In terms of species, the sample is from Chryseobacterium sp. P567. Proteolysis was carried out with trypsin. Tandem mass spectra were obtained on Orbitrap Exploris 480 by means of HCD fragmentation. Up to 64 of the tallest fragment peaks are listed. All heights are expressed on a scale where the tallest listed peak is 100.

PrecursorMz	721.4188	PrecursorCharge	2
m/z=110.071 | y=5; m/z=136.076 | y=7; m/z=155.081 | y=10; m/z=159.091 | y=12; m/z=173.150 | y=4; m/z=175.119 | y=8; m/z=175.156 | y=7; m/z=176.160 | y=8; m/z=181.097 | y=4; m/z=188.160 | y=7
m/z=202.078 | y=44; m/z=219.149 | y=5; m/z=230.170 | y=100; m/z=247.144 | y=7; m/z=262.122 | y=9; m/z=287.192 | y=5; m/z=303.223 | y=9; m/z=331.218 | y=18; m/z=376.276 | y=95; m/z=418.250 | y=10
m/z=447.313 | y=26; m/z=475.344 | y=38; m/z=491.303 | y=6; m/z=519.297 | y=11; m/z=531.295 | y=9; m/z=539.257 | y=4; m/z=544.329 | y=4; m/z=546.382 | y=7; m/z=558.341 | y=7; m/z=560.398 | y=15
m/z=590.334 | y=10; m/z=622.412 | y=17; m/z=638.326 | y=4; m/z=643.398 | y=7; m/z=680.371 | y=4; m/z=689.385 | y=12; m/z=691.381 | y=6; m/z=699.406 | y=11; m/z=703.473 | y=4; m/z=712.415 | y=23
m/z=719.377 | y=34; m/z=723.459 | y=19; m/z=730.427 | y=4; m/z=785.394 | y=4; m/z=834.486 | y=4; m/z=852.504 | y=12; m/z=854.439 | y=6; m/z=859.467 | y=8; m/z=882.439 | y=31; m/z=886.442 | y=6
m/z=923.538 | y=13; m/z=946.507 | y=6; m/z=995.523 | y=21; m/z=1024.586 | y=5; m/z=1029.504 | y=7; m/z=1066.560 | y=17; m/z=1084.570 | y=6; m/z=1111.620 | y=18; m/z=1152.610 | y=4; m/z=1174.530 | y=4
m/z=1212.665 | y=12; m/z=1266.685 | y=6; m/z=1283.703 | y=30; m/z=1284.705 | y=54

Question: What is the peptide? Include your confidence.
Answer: [TMT6plex]-TSTAEYLAK[TMT6plex]
Estimated probability: 99%
Other possibilities: none found

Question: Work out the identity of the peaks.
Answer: Imm-Y = 136.076, cleaved tag = 230.170, a1 = 303.223, b1 = 331.218, y1 = 376.276, b2 = 418.250, y2 = 447.313, a3 = 491.303, b3 = 519.297, y3 = 560.398, b4 = 590.334, a5 = 691.381, prec-H2O²⁺ = 712.415, b5 = 719.377, y4 = 723.459, y5-H2O = 834.486, y5 = 852.504, b6 = 882.439, y6 = 923.538, b7 = 995.523, y7 = 1024.586, b8 = 1066.560, y8 = 1111.620

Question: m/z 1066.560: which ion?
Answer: m/z 1066.560 represents b8, namely the first 8 residues (TSTAEYLA), charge 1+.

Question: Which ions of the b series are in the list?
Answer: b1, b2, b3, b4, b5, b6, b7 and b8.

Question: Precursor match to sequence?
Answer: A theoretical m/z of 721.4188 puts the error at 0.0 ppm.